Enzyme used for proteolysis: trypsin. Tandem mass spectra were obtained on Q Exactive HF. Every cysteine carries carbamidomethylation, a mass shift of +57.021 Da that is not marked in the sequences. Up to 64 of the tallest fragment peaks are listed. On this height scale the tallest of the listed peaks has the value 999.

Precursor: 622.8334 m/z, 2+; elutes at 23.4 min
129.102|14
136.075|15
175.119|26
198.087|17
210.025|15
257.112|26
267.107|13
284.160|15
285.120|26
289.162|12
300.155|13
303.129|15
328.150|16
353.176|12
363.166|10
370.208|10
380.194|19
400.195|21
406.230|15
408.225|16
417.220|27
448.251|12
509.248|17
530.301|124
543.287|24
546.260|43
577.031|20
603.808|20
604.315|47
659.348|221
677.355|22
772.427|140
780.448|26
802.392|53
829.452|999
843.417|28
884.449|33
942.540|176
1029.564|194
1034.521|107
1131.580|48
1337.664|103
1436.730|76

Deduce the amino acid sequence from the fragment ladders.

Precursor neutral mass is 1243.652 Da (m/z 622.8334, charge state 2+).

y ions read from the C-terminal end; the starting point is water plus a proton (19.018):
y1 175.119: +156.101 = R
y2 289.162: +114.043 = N
y3 417.220: +128.058 = Q
y4 530.301: +113.081 = L/I
y5 659.348: +129.047 = E
y6 772.427: +113.079 = L/I
y7 829.452: +57.025 = G
y8 942.540: +113.088 = L/I
y9 1029.564: +87.024 = S
How far from the last y ion to MH+? 215.10 = maybe N + T, or Q + S; order not shown

Reading, N- to C-terminus: [215.10 Da]SLGLELQNR (unresolved stretches are given as masses). L stands for leucine or isoleucine, which have the same mass.

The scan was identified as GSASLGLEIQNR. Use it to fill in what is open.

- GSA: calculated 215.091, observed 215.10
The peptide's calculated mass is 1243.652 Da.

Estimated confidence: 99%
Annotated peaks: 829.452 = y7 | 659.348 = y5 | 1029.564 = y9 | 942.540 = y8 | 772.427 = y6 | 530.301 = y4 | 417.220 = y3 | 175.119 = y1 | 285.120 = b4-18 | 400.195 = y3-17 | 198.087 = b3-18 | 303.129 = b4 | 300.155 = internal-GLE | 289.162 = y2